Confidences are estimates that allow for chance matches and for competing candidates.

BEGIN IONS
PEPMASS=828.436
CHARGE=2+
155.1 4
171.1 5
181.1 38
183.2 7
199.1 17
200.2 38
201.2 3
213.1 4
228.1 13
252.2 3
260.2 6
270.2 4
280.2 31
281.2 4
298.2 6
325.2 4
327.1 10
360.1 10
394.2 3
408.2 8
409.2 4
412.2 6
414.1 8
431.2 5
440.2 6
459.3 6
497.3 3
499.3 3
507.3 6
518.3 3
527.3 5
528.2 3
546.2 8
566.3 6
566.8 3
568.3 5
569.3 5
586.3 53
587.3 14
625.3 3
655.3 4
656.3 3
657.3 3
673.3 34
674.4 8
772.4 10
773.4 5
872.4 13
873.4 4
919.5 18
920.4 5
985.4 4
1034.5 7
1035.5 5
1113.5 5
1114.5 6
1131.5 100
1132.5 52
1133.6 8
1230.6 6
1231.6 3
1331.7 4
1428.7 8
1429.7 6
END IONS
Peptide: NLPTVPDFVSPNDLK - high, 99%
Modifications: none
Chemical formula: C75H118N18O24
Explained intensity: 65%
Cleavages seen: 10 of 14
Protein match: GTP cyclohydrolase 1 (folE, Q10VY5)
Protein positions: 2-16
Organism: Trichodesmium erythraeum
Annotated peaks: {"y10": 1131.5, "y5": 586.3, "y10 isotope": 1132.5, "a2": 200.2, "y6": 673.3, "y8": 919.5, "y5 isotope": 587.3, "b2": 228.1, "y7": 772.4, "y6 isotope": 674.4, "y13": 1428.7, "b4-H2O": 408.2, "y9": 1034.5, "y2": 260.2, "y13 isotope": 1429.7, "y11": 1230.6, "y10 2+": 566.3, "b5-H2O": 507.3, "y10-NH3": 1114.5, "y8 isotope": 920.4, "y7 isotope": 773.4, "y10-H2O": 1113.5, "y5-NH3": 569.3, "y5-H2O": 568.3, "y9 isotope": 1035.5, "b3": 325.2, "y6-H2O": 655.3, "y12": 1331.7, "y11 isotope": 1231.6, "a5": 497.3}

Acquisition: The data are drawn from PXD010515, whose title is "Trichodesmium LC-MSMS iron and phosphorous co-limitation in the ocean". Sample organism: Trichodesmium erythraeum IMS101. Sample conditions: strain: IMS101. Protease for the digest: trypsin. Instrument = Orbitrap Fusion. Fragments were measured at unit resolution, so match them within 0.5 m/z.